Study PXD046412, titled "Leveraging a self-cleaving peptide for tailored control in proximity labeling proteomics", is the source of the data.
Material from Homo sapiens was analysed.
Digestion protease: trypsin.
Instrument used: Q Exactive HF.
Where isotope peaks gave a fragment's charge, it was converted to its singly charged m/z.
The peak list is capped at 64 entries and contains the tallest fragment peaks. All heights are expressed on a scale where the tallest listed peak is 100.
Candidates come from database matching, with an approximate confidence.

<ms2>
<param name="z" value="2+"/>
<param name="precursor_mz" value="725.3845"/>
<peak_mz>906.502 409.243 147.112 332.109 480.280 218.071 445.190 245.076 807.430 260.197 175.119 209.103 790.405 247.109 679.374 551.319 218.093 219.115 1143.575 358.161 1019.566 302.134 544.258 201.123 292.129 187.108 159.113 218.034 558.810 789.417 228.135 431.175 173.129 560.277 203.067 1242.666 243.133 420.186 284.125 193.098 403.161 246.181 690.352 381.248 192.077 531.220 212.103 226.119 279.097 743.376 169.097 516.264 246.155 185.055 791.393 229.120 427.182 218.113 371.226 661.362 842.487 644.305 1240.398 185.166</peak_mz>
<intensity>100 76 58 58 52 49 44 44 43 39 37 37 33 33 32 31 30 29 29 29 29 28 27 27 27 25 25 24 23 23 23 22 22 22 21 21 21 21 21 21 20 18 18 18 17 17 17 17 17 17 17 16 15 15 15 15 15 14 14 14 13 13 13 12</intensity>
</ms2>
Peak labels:
- y7+, 906.502
- y1+, 147.112
- internal SDE, 332.109
- internal SDEL, 445.190
- y6+, 807.430
- y2+, 260.197
- y6-NH3+, 790.405
- y5+, 679.374
- y4+, 551.319
- internal DEL, 358.161
- b3+, 302.134
- b5+, 544.258
- b2+, 187.108
- a2+, 159.113
- b4+, 431.175
- internal QQY, 420.186
- b3-H2O+, 284.125
- b2-H2O+, 169.097
- a5+, 516.264
- y3-NH3+, 371.226
Candidates: {"VSDELVQQYQIK": "99%"}
Intensity explained: 39%
Cleavages seen: 9 of 11
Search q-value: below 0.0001
Taxon: Homo sapiens
Neutral mass: 1448.754 Da